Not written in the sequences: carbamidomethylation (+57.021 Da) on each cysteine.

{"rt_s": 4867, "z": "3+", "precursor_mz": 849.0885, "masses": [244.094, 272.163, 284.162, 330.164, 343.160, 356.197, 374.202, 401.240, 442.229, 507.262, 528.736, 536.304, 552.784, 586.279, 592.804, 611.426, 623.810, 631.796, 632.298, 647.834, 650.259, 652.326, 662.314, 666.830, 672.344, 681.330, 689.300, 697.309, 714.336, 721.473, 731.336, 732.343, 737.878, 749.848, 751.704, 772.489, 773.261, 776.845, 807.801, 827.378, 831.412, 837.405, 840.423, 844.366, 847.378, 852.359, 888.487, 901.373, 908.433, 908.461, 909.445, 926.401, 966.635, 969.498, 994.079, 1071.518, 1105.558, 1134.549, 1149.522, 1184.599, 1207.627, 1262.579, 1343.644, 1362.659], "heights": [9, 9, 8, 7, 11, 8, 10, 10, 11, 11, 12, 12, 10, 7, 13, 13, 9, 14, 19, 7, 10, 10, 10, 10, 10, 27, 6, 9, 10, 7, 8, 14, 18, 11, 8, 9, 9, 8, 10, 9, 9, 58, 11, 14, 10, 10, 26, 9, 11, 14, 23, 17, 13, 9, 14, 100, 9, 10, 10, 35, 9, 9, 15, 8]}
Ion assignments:
- 1071.518: y8
- 837.405: y6
- 1184.599: y9
- 681.330: b12²⁺
- 632.298: b11²⁺ isotope
- 737.878: b13²⁺
- 1343.644: b12-H2O
- 908.461: y7
- 631.796: b11²⁺
- 844.366: b7
- 592.804: y9²⁺
- 536.304: y4
- 1149.522: b10
- 1134.549: b19-H2O²⁺
- 1262.579: b11
- 697.309: b6-H2O
First choice: EQKEEAETFGLVIYAWDEFLK
Confidence in the match: very likely
Chemical formula: C119H173N25O37; Monoisotopic mass: 2544.2424 Da; Cleavages seen: 8 of 20; Precursor neutral mass: 2544.244 Da; Order not shown by the fragments: E1-E7, T8-G10, W16-D17, E18-K21

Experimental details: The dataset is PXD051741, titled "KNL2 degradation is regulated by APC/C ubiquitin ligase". Sample source (organism): Arabidopsis thaliana. Experimental condition: extract: IgG bead affinity purification, in-gel tryptic digest. Protein cleavage by trypsin. The instrument used was maXis.